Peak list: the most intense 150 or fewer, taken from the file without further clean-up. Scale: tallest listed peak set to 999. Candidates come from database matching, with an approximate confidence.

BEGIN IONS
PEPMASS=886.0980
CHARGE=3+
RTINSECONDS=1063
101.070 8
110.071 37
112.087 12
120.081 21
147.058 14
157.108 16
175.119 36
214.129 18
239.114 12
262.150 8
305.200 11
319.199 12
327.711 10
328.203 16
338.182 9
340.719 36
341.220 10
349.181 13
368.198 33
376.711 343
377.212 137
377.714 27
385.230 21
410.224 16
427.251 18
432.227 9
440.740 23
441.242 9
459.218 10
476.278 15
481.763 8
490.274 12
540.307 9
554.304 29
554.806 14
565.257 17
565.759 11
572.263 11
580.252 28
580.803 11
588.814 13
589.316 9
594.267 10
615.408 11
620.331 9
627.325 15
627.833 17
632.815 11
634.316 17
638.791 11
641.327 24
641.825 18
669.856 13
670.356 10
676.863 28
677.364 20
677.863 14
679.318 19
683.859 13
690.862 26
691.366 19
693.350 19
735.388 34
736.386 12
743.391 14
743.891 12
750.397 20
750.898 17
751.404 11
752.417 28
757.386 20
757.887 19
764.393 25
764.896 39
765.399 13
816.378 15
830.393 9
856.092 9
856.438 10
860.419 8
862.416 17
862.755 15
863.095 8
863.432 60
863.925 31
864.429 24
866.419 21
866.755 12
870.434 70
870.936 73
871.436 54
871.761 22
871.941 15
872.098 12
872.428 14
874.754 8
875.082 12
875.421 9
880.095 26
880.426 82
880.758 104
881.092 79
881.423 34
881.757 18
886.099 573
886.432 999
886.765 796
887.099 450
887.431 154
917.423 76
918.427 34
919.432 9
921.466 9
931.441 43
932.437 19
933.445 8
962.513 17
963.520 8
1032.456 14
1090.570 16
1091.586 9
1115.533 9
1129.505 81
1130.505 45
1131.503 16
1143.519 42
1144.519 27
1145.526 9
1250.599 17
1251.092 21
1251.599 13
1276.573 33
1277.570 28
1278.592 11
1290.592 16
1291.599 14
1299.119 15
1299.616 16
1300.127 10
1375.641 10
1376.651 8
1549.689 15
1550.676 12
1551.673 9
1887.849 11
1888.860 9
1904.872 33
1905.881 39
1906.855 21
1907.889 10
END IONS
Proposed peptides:
- RGGRPLDQVQC(pam)VFPDTHVAC(cam)SSR (confidence 90%)
PTMs: propionamide on C11 and carbamidomethylation on C20
Precursor error: -1.4 ppm
Intensity explained: 80%
Backbone bonds with an ion: 19 of 22
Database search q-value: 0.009
Taxon: Mus musculus
Order not fixed by the main ion series: G3-R4, P5-L6, A19-C20
Interpreted peaks: 101.070 is Q immonium, 110.071 is H immonium, 112.087 is R-NH3 immonium, 120.081 is F immonium, 157.108 is y1-H2O, 175.119 is y1, 214.129 is b2, 239.114 is TH internal, 262.150 is y2, 319.199 is b6++, 338.182 is THV internal, 349.181 is y3, 368.198 is b7-NH3++, 376.711 is b7++, 377.212 is b7++ iso1, 377.714 is b7++ iso2, 410.224 is b4-NH3, 427.251 is b4, 432.227 is b8-NH3++, 440.740 is b8++, 441.242 is b8++ iso1, 459.218 is y8++, 481.763 is b9-NH3++, 490.274 is b9++, 554.304 is b10++, 554.806 is b10++ iso1, 565.257 is y10++, 565.759 is y10++ iso1, 580.252 is y5, 632.815 is b11-NH3++, 638.791 is y11++, 641.327 is b11++, 641.825 is b11++ iso1, 679.318 is y6, 690.862 is b12++, 691.366 is b12++ iso1, 735.388 is b7-NH3, 736.386 is b7-NH3 iso1, 752.417 is b7, 764.393 is b13++, 764.896 is b13++ iso1, 765.399 is b13++ iso2, 816.378 is y7, 870.434 is b15++, 870.936 is b15++ iso1, 871.436 is b15++ iso2, 871.941 is b15++ iso3, 880.095 is p-H2O+++, 880.426 is p-NH3+++, 880.758 is p-NH3+++ iso1, 881.092 is p-NH3+++ iso2, 881.423 is p-NH3+++ iso3, 886.099 is p+++, 886.432 is p+++ iso1, 886.765 is p+++ iso2, 887.099 is p+++ iso3, 917.423 is y8, 918.427 is y8 iso1, 919.432 is y8 iso2, 962.513 is b9-NH3, 963.520 is b9-NH3 iso1, 1032.456 is y9, 1090.570 is b10-NH3, 1115.533 is y19++, 1129.505 is y10, 1130.505 is y10 iso1, 1131.503 is y10 iso2, 1250.599 is y22++, 1251.092 is y22++ iso1, 1251.599 is y22++ iso2, 1276.573 is y11, 1277.570 is y11 iso1, 1375.641 is y12, 1376.651 is y12 iso1, 1549.689 is y13, 1887.849 is y16-NH3, 1888.860 is y16-NH3 iso1, 1904.872 is y16, 1905.881 is y16 iso1

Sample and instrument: This sample is of Mus musculus origin. Digestion of the proteins employed trypsin. Run on Q Exactive HF, fragmented with HCD.